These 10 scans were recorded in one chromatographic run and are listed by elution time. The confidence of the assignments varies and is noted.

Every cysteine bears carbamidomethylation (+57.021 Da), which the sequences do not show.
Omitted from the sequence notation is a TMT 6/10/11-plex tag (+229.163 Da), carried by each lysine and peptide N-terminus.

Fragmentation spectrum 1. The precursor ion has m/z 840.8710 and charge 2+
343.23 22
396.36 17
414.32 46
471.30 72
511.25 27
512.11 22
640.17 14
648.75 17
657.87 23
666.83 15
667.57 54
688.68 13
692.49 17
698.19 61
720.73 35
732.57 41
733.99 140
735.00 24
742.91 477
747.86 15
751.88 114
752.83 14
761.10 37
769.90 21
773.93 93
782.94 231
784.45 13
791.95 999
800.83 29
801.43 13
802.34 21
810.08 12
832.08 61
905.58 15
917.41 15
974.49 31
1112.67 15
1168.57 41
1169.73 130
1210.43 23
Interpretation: IQPVTHS(+79.97)GQHS(+79.97)T
P(correct): 0.70
Runners-up: IQPVT(+79.97)HSGQHS(+79.97)T, probability 0.15; IQPVTHS(+79.97)GQHST(+79.97), probability 0.10
These differ only in where the modification sits.
What each peak is (first sequence): 343.23: b1; 471.30: b2; 511.25: y5-H3PO4; 667.57: b4; 732.57: b11-H3PO4++; 791.95: p-H3PO4++; 832.08: p-H2O++; 905.58: b6; 974.49: b7-H3PO4; 1210.43: y10

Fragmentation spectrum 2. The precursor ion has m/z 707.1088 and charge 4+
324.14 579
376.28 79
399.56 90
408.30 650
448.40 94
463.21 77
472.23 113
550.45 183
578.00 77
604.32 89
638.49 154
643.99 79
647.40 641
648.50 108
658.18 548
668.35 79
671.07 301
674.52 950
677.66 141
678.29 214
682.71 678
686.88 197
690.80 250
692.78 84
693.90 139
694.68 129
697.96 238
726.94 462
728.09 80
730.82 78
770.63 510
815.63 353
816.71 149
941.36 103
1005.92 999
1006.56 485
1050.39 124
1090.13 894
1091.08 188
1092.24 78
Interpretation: SDAAPAAS(+79.97)DSKPSSAEPAPSSK
P(correct): 0.35
Runners-up: SDAAPAASDS(+79.97)KPSSAEPAPSSK, probability 0.20; SDAAPAASDSKPS(+79.97)SAEPAPSSK, probability 0.10; S(+79.97)DAAPAASDSKPSSAEPAPSSK, probability 0.10
These differ only in where the modification sits.
What each peak is (first sequence): 376.28: y1; 408.30: y6++; 463.21: y2; 550.45: y3; 578.00: y13+++; 643.99: y11++; 647.40: y4; 648.50: y4 M+1; 682.71: p-H3PO4++++; 770.63: b11++; 815.63: y6; 816.71: y6 M+1; 941.36: b15++; 1005.92: b16++ or b17-H3PO4++; 1090.13: b18++

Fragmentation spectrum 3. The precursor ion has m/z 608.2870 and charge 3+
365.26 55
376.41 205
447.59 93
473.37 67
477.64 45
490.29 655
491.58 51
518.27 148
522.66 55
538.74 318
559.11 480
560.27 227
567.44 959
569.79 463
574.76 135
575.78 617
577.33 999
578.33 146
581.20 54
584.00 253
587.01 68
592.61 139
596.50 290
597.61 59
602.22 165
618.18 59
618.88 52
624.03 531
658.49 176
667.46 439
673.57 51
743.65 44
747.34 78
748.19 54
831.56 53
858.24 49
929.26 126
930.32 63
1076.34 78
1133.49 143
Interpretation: SQS(+79.97)MDAM(+15.99)GLSNK
P(correct): 0.65
Runners-up: S(+79.97)QSMDAM(+15.99)GLSNK, probability 0.30
These differ only in where the modification sits.
What each peak is (first sequence): 376.41: y1; 447.59: y6++; 473.37: y2-NH3; 490.29: y2; 518.27: b8-H3PO4++; 538.74: b7++; 567.44: b8++; 574.76: b9-H3PO4++; 575.78: p-H3PO4+++; 577.33: y3; 578.33: y3 M+1; 602.22: p-H2O+++; 618.18: b10-H3PO4++; 624.03: b9++; 658.49: b10-H2O++; 667.46: b10++; 747.34: y5; 831.56: b6-H3PO4; 858.24: b5; 929.26: b6; 930.32: b6 M+1; 1076.34: b7; 1133.49: b8

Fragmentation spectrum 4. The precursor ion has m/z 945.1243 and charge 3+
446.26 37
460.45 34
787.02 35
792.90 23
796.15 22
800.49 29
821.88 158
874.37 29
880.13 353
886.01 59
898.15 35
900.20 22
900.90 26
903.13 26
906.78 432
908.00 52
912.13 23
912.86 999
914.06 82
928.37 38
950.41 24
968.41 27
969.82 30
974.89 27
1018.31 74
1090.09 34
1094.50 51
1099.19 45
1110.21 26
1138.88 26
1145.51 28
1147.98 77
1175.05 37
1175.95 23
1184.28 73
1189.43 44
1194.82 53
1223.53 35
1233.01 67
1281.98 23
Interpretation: TDHGAEIVYKS(+79.97)PVVSGDTS(+79.97)PR
P(correct): 0.60
Runners-up: TDHGAEIVYKS(+79.97)PVVS(+79.97)GDTSPR, probability 0.20; TDHGAEIVYKS(+79.97)PVVSGDT(+79.97)SPR, probability 0.05
These differ only in where the modification sits.
What each peak is (first sequence): 446.26: b2; 787.02: b10++; 800.49: y8-H3PO4; 821.88: b11-H3PO4++; 912.86: p-H3PO4+++; 1018.31: b14++; 1090.09: b16++; 1094.50: y10; 1145.51: y19-H3PO4++; 1194.82: y19++

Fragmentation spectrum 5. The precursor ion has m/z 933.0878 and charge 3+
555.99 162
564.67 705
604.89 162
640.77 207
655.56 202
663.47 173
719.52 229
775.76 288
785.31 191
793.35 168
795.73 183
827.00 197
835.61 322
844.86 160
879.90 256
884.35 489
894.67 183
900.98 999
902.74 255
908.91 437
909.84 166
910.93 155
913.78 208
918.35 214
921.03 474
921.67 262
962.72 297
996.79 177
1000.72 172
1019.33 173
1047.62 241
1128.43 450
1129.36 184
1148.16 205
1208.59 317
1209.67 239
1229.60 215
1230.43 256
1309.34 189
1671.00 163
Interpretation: SGTSTPTTPGS(+79.97)TAITPGT(+79.97)PPSYSSR
P(correct): 0.25
Runners-up: SGTSTPTTPGST(+79.97)AITPGT(+79.97)PPSYSSR, probability 0.15; SGTSTPTT(+79.97)PGSTAITPGT(+79.97)PPSYSSR, probability 0.05; SGTSTPTTPGSTAIT(+79.97)PGT(+79.97)PPSYSSR, probability 0.05
These differ only in where the modification sits.
What each peak is (first sequence): 564.67: y10++; 663.47: b5; 719.52: b13-H2O++; 785.31: b14++; 793.35: y7; 835.61: b15++; 884.35: b16++; 918.35: y17++; 962.72: b8; 1019.33: y20-H3PO4++ or y19++; 1128.43: y10; 1129.36: y10 M+1; 1229.60: y11

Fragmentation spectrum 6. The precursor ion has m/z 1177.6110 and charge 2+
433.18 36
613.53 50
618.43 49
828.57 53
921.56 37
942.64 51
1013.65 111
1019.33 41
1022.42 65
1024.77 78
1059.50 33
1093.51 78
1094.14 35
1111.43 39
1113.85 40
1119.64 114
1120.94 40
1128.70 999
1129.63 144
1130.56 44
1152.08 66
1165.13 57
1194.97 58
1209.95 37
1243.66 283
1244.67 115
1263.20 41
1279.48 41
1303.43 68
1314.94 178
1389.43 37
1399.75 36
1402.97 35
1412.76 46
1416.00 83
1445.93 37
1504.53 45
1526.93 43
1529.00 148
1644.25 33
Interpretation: S(+79.97)QSVDITAPGFNPLGGAGK
P(correct): 0.50
Runners-up: SQS(+79.97)VDITAPGFNPLGGAGK, probability 0.50
These differ only in where the modification sits.
What each peak is (first sequence): 613.53: b4-H3PO4; 618.43: y5; 828.57: y7; 921.56: b6-H2O; 1013.65: b8-H3PO4; 1022.42: b7-H2O; 1093.51: b8-H2O; 1128.70: p-H3PO4++; 1243.66: y11; 1244.67: y11 M+1; 1314.94: y12; 1412.76: b11; 1416.00: y13; 1526.93: b12; 1529.00: y14

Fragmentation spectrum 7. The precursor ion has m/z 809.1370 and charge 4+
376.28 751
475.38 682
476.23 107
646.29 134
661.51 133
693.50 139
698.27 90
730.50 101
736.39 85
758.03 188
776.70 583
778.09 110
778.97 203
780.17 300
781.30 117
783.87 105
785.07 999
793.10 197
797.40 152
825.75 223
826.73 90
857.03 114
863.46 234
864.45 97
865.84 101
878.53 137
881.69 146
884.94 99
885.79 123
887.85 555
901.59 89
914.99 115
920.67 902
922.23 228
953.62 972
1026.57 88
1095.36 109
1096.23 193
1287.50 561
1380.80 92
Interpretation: KVAELEEEQS(+79.97)QGSSS(+79.97)YSDWVK
P(correct): 0.25
Runners-up: KVAELEEEQS(+79.97)QGSS(+79.97)SYSDWVK, probability 0.20; KVAELEEEQS(+79.97)QGS(+79.97)SSYSDWVK, probability 0.20; KVAELEEEQSQGS(+79.97)SS(+79.97)YSDWVK, probability 0.10
These differ only in where the modification sits.
What each peak is (first sequence): 376.28: y1; 475.38: y2; 476.23: y2 M+1; 661.51: y3; 758.03: b9++; 776.70: y4 or y11++; 785.07: p-H3PO4++++; 863.46: y5; 864.45: y5 M+1; 884.94: b12-H3PO4++; 1026.57: y6; 1287.50: b18++

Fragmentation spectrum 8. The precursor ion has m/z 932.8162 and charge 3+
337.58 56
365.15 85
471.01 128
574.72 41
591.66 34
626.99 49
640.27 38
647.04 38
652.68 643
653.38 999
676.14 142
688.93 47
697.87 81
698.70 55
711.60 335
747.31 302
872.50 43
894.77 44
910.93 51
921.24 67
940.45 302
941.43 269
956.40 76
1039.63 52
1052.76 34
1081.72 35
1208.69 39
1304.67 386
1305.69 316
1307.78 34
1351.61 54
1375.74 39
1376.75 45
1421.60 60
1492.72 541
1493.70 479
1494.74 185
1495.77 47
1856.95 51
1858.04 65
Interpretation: SVATGPMT(+79.97)PQAAAPPAVPPVFPEVR
P(correct): 0.60
Runners-up: S(+79.97)VATGPMTPQAAAPPAVPPVFPEVR, probability 0.15; SVAT(+79.97)GPMTPQAAAPPAVPPVFPEVR, probability 0.10
These differ only in where the modification sits.
What each peak is (first sequence): 471.01: y8++; 626.99: b11-H3PO4++; 640.27: b10++; 652.68: y12++; 676.14: b11++; 697.87: b13-H3PO4++; 711.60: b12++; 747.31: b13++; 940.45: y8; 956.40: b8-H3PO4; 1039.63: y9; 1304.67: y12; 1305.69: y12 M+1; 1375.74: y13; 1421.60: b12; 1492.72: b13; 1493.70: b13 M+1; 1856.95: b17; 1858.04: b17 M+1

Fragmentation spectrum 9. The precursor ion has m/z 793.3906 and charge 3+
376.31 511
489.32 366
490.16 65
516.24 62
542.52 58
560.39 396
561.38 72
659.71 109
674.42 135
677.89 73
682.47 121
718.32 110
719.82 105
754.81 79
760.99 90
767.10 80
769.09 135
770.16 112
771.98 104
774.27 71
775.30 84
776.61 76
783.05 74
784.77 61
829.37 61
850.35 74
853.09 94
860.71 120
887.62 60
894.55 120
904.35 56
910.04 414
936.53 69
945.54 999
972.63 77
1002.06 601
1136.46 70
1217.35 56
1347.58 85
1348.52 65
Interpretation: ETS(+79.97)PETS(+79.97)LIQDEVALK
P(correct): 0.40
Runners-up: ETS(+79.97)PET(+79.97)SLIQDEVALK, probability 0.25; ET(+79.97)S(+79.97)PETSLIQDEVALK, probability 0.15; ET(+79.97)SPETS(+79.97)LIQDEVALK, probability 0.05
These differ only in where the modification sits.
What each peak is (first sequence): 376.31: y1; 489.32: y2; 490.16: y2 M+1; 516.24: y7++; 560.39: y3; 561.38: y3 M+1; 674.42: b9++; 760.99: p-H3PO4+++; 860.71: b12++ or b13-H3PO4++; 910.04: b13++; 945.54: b14++; 1002.06: b15++; 1136.46: b8-H3PO4; 1347.58: b9; 1348.52: b9 M+1

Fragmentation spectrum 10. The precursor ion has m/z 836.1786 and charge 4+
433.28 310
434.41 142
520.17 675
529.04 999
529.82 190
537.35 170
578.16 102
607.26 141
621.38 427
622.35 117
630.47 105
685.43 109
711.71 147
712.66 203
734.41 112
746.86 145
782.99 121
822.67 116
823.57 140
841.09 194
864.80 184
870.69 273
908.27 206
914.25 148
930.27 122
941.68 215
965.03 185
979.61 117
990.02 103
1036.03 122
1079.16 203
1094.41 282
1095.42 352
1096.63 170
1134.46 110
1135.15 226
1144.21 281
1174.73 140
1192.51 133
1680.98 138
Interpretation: TEAVS(+79.97)PTVSQLSAVFENSEPPGALTSGK
P(correct): 0.65
Runners-up: TEAVSPTVS(+79.97)QLSAVFENSEPPGALTSGK, probability 0.10; TEAVSPTVSQLS(+79.97)AVFENSEPPGALTSGK, probability 0.05
These differ only in where the modification sits.
What each peak is (first sequence): 433.28: y2; 520.17: y3; 529.04: y9++; 621.38: y4; 622.35: y4 M+1; 630.47: b4; 734.41: y5; 864.80: b15-H3PO4++; 914.25: b15++; 1079.16: b18++; 1094.41: b8; 1134.46: b19-H2O++; 1192.51: b20++

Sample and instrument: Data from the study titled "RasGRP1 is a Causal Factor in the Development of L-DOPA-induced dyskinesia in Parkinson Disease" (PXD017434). Biological source: Mus musculus. Protease: trypsin. Fragmentation: CID; instrument: Orbitrap Fusion. MS2 resolution: low (0.5 m/z tolerance).